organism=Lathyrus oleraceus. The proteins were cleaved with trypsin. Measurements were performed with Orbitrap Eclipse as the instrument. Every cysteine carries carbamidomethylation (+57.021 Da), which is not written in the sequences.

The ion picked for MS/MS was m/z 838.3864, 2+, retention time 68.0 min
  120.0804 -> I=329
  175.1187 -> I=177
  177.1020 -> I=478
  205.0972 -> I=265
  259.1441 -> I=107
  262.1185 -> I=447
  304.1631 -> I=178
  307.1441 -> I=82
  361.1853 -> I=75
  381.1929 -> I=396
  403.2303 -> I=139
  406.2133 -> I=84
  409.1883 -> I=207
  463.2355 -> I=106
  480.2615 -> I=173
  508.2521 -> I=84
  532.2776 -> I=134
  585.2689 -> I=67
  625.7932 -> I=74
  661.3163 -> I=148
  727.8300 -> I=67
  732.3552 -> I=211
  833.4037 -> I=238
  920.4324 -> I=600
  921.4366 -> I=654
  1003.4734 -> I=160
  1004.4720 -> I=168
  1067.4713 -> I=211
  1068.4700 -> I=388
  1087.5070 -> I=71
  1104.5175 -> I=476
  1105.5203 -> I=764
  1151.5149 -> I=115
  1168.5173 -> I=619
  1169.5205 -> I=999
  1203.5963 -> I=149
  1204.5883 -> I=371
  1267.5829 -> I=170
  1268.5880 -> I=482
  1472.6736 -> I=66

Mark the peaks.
{"y8 isotope": 921.44, "y10": 1168.52, "y8": 920.43, "a2": 177.10, "y10-CH4SO": 1104.52, "b3": 262.12, "a4": 381.19, "immonium F": 120.08, "b2": 205.10, "y7": 833.40, "y6": 732.36, "y9": 1067.47, "b4": 409.19, "y2": 304.16, "y1": 175.12, "a5": 480.26, "y11": 1267.58, "y9-CH4SO isotope": 1004.47, "y9-CH4SO": 1003.47, "y5": 661.32, "y3": 403.23, "y4": 532.28, "b5": 508.25, "y13-NH3^2+": 727.83}

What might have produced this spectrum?
GFGFVTM(ox)STAEEVER
Assignment confidence: confident
Alternatives: none

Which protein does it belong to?
RNA-binding protein cp31b (KIW84_041942, A0A9D4XD05, Pisum sativum), residues 165 to 179.

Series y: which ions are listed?
y1, y2, y3, y4, y5, y6, y7, y8, y9, y10 and y11.

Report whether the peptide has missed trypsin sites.
There are none.